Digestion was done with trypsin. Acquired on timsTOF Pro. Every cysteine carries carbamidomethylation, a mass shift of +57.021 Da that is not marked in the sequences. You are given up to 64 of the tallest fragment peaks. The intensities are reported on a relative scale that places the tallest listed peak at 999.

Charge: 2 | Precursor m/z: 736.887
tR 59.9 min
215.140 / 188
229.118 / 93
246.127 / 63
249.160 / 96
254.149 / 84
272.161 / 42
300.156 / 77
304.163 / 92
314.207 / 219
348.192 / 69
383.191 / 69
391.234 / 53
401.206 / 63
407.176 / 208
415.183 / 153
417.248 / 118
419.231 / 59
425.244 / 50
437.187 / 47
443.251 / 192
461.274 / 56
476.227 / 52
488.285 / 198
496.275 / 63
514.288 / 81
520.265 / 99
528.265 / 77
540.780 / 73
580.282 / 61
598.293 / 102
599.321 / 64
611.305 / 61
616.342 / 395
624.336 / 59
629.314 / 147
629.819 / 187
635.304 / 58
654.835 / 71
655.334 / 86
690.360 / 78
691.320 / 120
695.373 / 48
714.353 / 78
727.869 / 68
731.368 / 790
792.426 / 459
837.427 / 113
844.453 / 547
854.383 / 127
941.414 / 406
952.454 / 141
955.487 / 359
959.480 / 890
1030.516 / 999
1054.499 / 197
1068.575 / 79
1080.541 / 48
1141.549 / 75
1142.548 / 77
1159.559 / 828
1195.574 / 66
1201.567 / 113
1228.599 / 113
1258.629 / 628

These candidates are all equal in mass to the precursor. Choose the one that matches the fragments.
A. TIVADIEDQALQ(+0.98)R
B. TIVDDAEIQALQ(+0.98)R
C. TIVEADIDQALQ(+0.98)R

Choose C, TIVEADIDQALQ(+0.98)R. How many b and y ions match? 11 for A, 10 for B and 17 for C.

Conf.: 99%
Peak labels: y2 304.163, y3 417.248, y4 488.285, y5 616.342, y6 731.368, y7 844.453, y8 959.480, y9 1030.516, y10 1159.559, y10^2+ 580.282, y11 1258.629, y11^2+ 629.819, b2 215.140, b3 314.207, b4 443.251, b5 514.288, b6 629.314, y5-NH3 599.321, y10-H2O 1141.549, b4-H2O 425.244, b5-H2O 496.275, b6-H2O 611.305, internal VE 229.118, internal VEA 300.156, internal VEAD 415.183, y10-H2O isotope 1142.548